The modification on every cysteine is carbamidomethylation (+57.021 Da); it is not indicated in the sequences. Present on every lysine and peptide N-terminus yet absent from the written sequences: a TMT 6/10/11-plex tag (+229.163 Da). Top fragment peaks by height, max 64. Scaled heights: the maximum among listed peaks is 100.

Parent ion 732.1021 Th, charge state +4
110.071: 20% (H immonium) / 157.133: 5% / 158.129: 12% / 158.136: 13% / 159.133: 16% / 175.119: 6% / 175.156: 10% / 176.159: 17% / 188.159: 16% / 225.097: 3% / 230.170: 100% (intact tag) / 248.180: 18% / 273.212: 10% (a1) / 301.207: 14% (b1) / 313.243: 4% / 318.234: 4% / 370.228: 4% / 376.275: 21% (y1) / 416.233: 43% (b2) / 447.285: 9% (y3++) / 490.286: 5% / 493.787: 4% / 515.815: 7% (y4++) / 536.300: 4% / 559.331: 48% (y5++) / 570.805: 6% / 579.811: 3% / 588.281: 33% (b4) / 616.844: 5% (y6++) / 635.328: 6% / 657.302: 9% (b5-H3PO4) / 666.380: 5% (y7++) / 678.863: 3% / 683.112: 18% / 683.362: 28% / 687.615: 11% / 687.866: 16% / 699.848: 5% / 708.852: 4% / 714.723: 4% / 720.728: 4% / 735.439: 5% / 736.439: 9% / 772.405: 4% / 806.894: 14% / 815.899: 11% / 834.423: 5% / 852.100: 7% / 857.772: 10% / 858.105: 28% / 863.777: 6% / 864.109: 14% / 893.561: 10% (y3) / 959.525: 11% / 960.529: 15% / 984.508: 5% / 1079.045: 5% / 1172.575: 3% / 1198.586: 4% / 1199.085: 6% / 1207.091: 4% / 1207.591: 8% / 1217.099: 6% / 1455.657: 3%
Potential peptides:
  ADGDS(ph)KGS(ph)EEVDSHCKK [65%]
  ADGDS(ph)KGSEEVDS(ph)HCKK [25%]
  ADGDSKGS(ph)EEVDS(ph)HCKK [5%]
Source protein: Ribosomal biogenesis protein LAS1L (LAS1L, Q9Y4W2)
Protein's organism: Homo sapiens
Observed mass: 2924.379 Da

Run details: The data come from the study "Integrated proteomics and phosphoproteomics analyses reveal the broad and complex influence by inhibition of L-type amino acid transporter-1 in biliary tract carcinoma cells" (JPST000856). Species: Homo sapiens. Experimental condition: strain: KKU-100; material: biliary tract cancer cells; extract: IMAC phosphopeptide enrichment. Digested with trypsin. Recorded on Q Exactive.